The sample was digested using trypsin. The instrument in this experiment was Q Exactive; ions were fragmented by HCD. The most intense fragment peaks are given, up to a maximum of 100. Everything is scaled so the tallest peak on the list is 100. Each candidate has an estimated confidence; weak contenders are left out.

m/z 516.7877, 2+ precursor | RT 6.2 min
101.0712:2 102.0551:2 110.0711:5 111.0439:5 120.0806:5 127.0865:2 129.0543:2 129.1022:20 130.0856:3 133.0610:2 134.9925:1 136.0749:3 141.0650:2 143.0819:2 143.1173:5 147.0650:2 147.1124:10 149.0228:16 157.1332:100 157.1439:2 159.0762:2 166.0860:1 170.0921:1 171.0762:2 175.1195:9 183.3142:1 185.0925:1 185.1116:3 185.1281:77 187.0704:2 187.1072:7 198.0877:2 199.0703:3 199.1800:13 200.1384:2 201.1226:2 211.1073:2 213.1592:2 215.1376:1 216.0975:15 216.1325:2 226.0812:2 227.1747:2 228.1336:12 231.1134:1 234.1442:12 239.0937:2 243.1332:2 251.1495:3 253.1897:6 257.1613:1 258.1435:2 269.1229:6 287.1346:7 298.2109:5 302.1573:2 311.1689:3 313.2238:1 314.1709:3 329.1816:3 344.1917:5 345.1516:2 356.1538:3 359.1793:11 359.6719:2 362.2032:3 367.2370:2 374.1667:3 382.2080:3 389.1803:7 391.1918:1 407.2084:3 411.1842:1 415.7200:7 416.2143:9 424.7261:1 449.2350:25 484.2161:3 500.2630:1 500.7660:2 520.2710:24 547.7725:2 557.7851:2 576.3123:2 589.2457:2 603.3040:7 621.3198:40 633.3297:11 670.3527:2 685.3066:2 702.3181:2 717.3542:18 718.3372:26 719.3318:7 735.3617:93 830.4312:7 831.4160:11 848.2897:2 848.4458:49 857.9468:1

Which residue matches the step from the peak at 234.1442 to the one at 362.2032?
The interval measures 128.0590 and matches glutamine (Q), residue mass 128.0586.

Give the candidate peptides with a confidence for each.
* ALINTASQSK [99%]

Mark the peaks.
- 147.1124: y1+
- 234.1442: y2+
- 362.2032: y3+
- 449.2350: y4+
- 520.2710: y5+
- 621.3198: y6+
- 735.3617: y7+
- 848.4458: y8+
- 424.7261: y8++
- 185.1281: b2+
- 298.2109: b3+
- 129.1022: y1-H2O+
- 130.0856: y1-NH3+
- 216.1325: y2-H2O+
- 344.1917: y3-H2O+
- 603.3040: y6-H2O+
- 302.1573: y6-H2O++
- 717.3542: y7-H2O+
- 718.3372: y7-NH3+
- 359.1793: y7-H2O++
- 359.6719: y7-NH3++
- 830.4312: y8-H2O+
- 831.4160: y8-NH3+
- 415.7200: y8-H2O++
- 416.2143: y8-NH3++
- 157.1332: a2+
- 141.0650: internal AS-H2O
- 159.0762: internal AS
- 198.0877: internal NT-H2O
- 199.1800: internal LI-CO
- 200.1384: internal IN-CO
- 216.0975: internal NT
- 227.1747: internal LI
- 228.1336: internal IN
- 269.1229: internal NTA-H2O
- 287.1346: internal NTA
- 311.1689: internal INT-H2O
- 329.1816: internal INT
- 374.1667: internal NTAS
- 101.0712: immonium Q

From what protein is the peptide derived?
Adenylyl cyclase-associated protein (cap, P54654, Dictyostelium discoideum), residues 93 to 102.

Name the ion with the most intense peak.
The signal at m/z 157.1332 corresponds to a2+, namely the first 2 residues (AL), charge 1+, minus CO.

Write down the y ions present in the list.
y1, y2, y3, y4, y5, y6, y7 and y8.

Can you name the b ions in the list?
b2 and b3.